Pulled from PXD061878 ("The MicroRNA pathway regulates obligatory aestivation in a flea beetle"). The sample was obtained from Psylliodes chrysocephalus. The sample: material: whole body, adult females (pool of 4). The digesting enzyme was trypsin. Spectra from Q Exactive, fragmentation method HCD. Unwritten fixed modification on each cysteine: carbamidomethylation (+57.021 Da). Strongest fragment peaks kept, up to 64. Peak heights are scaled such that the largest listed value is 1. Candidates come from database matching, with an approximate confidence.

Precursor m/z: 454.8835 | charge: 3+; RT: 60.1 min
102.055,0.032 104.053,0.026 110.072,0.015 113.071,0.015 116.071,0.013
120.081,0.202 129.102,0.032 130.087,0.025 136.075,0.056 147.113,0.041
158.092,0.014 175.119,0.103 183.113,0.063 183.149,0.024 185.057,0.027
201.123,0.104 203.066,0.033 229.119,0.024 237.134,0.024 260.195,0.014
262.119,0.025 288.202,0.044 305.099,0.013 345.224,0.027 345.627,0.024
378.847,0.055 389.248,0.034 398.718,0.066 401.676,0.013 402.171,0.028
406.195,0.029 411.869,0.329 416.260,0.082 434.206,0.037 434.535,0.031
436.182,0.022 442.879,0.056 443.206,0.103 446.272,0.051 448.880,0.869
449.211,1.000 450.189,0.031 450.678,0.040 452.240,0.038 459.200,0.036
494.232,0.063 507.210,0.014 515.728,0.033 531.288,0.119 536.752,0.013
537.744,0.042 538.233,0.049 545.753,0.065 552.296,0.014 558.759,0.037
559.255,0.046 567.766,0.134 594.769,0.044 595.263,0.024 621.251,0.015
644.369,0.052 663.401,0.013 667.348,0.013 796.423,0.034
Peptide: EVFFELNGTLR + a calcium ion in place of two protons (+37.947 Da) (site open) (prob. 50%)
What each peak is:
102.055	a1
120.081	imm F
158.092	y1-NH3
175.119	y1
201.123	a2
229.119	b2
288.202	y2
378.847	y9+++
389.248	y3
411.869	y10+++
446.272	y4
448.880	precursor-H2O+++
449.211	precursor-NH3+++
494.232	y8++
558.759	y9-H2O++
559.255	y9-NH3++
567.766	y9++